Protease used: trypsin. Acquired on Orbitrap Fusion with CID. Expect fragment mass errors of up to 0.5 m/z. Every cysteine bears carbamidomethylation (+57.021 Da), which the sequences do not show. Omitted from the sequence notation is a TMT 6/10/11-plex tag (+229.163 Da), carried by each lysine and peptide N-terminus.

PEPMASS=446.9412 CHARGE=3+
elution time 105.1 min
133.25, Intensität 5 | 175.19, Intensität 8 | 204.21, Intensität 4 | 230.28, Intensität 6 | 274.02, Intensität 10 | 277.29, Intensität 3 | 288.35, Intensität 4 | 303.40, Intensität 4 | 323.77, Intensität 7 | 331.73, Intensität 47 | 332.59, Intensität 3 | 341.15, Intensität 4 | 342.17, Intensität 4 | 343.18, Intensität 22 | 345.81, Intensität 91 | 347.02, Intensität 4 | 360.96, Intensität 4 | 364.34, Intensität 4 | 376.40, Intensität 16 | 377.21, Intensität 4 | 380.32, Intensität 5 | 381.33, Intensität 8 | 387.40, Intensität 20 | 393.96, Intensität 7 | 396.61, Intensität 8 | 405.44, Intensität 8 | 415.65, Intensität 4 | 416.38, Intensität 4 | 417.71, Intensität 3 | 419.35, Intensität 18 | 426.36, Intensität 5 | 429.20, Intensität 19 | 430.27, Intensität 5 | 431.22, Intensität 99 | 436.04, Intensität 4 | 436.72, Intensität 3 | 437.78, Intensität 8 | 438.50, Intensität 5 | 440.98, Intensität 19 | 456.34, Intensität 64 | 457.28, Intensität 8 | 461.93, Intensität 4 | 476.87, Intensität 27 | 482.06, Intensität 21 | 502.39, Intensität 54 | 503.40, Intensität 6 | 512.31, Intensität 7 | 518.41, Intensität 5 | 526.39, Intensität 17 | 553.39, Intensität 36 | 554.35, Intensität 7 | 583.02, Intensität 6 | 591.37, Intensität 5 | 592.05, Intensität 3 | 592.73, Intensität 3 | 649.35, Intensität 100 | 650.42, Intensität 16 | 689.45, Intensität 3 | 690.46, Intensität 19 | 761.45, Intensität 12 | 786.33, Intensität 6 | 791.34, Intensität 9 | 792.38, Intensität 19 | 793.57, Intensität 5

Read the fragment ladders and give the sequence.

The 3+ precursor ion, m/z 446.9412, has neutral mass 1337.802 Da.

For the y series, read from the C-terminus and start from water plus a proton (19.018):
y1 175.19: +156.17 = R
y2 288.35: +113.16 = L/I
y3 387.40: +99.05 = V
y4 502.39: +114.99 = D
y5 649.35: +146.96 = F
y6 786.33: +136.98 = H
What is left from the last y ion to MH+: 552.48 = perhaps C(+57.02) + Y, or H + W, after taking off the terminal +229.16 (order unknown)

The b-ion series, read from the N-terminus, with a start of 1.007 (one proton):
b1 343.18: +342.17 = L/I with the terminal +229.16
b2 456.34: +113.16 = L/I
b3 553.39: +97.05 = P
b4 690.46: +137.07 = H

LLPHFDVIR is the matched peptide, and its calculated mass is 1337.802 Da. Caveat: nothing in these steps tells L from I.

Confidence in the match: near certain, 99%
Labelled peaks:
m/z 175.19: y1
m/z 288.35: y2
m/z 343.18: b1
m/z 345.81: b4(2+)
m/z 387.40: y3
m/z 419.35: b5(2+)
m/z 440.98: precursor-18(3+)
m/z 456.34: b2
m/z 457.28: b2+i
m/z 476.87: b6(2+)
m/z 502.39: y4
m/z 503.40: y4+i
m/z 526.39: b7(2+)
m/z 553.39: b3
m/z 554.35: b3+i
m/z 583.02: b8(2+)
m/z 649.35: y5
m/z 650.42: y5+i
m/z 690.46: b4
m/z 786.33: y6